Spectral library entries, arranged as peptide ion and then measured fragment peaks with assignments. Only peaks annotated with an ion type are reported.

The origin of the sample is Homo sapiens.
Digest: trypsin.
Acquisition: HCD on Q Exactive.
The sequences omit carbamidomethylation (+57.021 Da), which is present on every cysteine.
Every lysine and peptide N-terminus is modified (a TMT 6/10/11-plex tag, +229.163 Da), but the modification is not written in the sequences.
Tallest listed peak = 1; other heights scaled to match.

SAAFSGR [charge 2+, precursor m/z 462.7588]
(120.081 0.43) [immonium F]
(158.093 0.46) [y1-NH3]
(175.119 0.53) [y1]
(215.114 0.22) [y2-NH3]
(230.171 0.55) [tag ion]
(232.140 0.07) [y2]
(289.206 0.07) [a1]
(302.146 0.26) [y3-NH3]
(317.203 0.22) [b1]
(360.244 0.07) [a2]
(388.239 0.31) [b2]
(431.282 0.08) [a3]
(449.213 0.19) [y4-NH3]
(453.751 0.07) [precursor-H2O^2]
(459.277 1.00) [b3]
(466.241 0.09) [y4]
(537.277 0.08) [y5]
(578.351 0.19) [a4]
(606.345 0.38) [b4]
(608.316 0.22) [y6]
(693.377 0.24) [b5]
(750.402 0.16) [b6]
Confidence: 0.99

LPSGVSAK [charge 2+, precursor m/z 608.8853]
(185.092 0.03) [internal PS]
(230.170 1.00) [tag ion]
(315.259 0.33) [a1]
(343.254 0.36) [b1]
(376.276 0.29) [y1]
(447.313 0.15) [y2]
(534.345 0.19) [y3]
(556.366 0.05) [a4]
(584.362 0.03) [b4]
(683.427 0.03) [b5]
(690.435 0.07) [y5]
(777.465 0.05) [y6]
(856.507 0.03) [y7-H2O]
(874.520 0.53) [y7]
Confidence: 0.99

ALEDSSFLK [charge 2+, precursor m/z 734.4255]
(120.081 0.15) [immonium F]
(230.170 1.00) [tag ion]
(273.212 0.12) [a1]
(301.207 0.27) [b1]
(376.275 0.46) [y1]
(414.291 0.10) [b2]
(489.359 0.11) [y2]
(543.333 0.13) [b3]
(658.360 0.32) [b4]
(810.492 0.21) [y5]
(832.424 0.14) [b6]
(979.496 0.11) [b7]
Confidence: 0.99